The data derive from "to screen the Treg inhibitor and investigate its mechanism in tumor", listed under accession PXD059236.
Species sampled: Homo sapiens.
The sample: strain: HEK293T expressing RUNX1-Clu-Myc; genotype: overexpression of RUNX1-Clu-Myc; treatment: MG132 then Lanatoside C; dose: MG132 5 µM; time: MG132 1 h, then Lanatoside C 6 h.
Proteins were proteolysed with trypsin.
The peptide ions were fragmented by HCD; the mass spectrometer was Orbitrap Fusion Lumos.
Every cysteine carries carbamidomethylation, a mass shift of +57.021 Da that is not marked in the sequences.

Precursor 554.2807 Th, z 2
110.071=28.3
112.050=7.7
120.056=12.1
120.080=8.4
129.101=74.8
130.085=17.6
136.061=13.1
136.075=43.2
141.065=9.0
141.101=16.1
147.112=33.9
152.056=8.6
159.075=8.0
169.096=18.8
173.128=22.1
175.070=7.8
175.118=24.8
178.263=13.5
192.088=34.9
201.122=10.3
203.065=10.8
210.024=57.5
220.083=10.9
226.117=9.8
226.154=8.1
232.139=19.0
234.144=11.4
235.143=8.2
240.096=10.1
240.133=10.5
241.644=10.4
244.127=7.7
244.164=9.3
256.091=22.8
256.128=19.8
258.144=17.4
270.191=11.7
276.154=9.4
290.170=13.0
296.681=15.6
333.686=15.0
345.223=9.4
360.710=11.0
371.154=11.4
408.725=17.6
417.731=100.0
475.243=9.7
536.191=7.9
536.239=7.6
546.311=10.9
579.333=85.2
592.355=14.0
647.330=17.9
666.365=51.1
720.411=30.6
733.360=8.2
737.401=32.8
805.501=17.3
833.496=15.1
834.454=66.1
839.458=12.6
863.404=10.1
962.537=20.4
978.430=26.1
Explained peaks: 110.07 imm H; 141.07 b2-H2O; 159.08 b2; 175.12 y1; 232.14 y2; 256.09 b3-H2O; 256.13 internal-PAS; 290.17 y5^2; 333.69 y6^2; 345.22 y3; 371.15 b4; 408.73 y8-H2O^2; 417.73 y8^2; 475.24 y9^2; 579.33 y5; 666.37 y6; 737.40 y7; 834.45 y8
Call: ASDPASPHIGR
Estimated confidence: 99%
Modified residues: none; Elemental formula: C46H74N16O16; Calculated monoisotopic mass: 1106.5469 Da; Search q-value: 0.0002; Protein: Supervillin (SVIL, O95425); Taxon: Homo sapiens
Probable co-eluting peptide: RLPPQQIEK (2+, m/z 554.83): 147.11 y1; 270.19 b2; 276.15 y2; 592.36 b5; 720.41 b6; 833.50 b7; 839.46 y7; 962.54 b8